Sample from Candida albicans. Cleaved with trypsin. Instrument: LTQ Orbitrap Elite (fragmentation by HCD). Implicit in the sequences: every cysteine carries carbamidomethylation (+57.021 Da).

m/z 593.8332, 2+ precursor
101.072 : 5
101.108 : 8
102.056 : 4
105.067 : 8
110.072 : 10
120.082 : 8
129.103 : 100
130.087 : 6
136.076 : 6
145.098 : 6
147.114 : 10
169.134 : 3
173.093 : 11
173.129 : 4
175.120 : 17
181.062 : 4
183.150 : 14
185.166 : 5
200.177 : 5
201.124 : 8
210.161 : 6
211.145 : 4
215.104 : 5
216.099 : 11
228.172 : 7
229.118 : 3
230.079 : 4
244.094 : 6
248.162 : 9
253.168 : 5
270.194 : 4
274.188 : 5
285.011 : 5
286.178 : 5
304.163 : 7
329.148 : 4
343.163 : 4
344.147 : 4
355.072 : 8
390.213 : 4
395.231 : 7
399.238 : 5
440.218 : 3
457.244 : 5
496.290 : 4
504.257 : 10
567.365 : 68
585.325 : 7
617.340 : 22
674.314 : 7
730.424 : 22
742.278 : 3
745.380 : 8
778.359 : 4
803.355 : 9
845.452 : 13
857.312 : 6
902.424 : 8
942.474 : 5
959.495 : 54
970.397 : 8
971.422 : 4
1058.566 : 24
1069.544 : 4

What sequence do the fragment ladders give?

With a charge of 2+, the precursor at m/z 593.8332 amounts to 1185.652 Da as a neutral molecule.

The y series goes from the C-terminus, and its starting value is water plus a proton (19.018):
y1 175.120: +156.102 = R
y3 390.213: +215.093 = maybe N + T, or Q + S; order not shown
y4 504.257: +114.044 = N
y5 617.340: +113.083 = L/I
y6 730.424: +113.084 = L/I
y7 845.452: +115.028 = D
y8 959.495: +114.043 = N
y9 1058.566: +99.071 = V
Going from the last y ion to the whole peptide (MH+): 128.09 = K

b ions read from the N-terminal end; the starting point is a proton (1.007):
b2 228.172: +227.165 = maybe K + V; order not shown
b4 457.244: +229.072 = maybe D + N; order not shown

The steps fix KVNDLLN[215.093]R, where a mass stands for residues that they leave open. L stands for leucine or isoleucine, which have the same mass.

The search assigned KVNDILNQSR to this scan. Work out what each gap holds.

QS weighs 215.091, for the gap of 215.093.
Peptide mass: 1185.647 Da (calculated).

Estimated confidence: high, 99%
Peak annotations: y1 (175.120), y3 (390.213), y4 (504.257), y5 (617.340), y6 (730.424), y7 (845.452), y8 (959.495), y9 (1058.566), b2 (228.172), b4 (457.244), y8-NH3 (942.474), b2-H2O (210.161), b2-NH3 (211.145), b4-NH3 (440.218), a1 (101.108), a2 (200.177), prec-NH3^2 (585.325), internal VND (329.148), internal NDI (343.163), imm Q (101.072)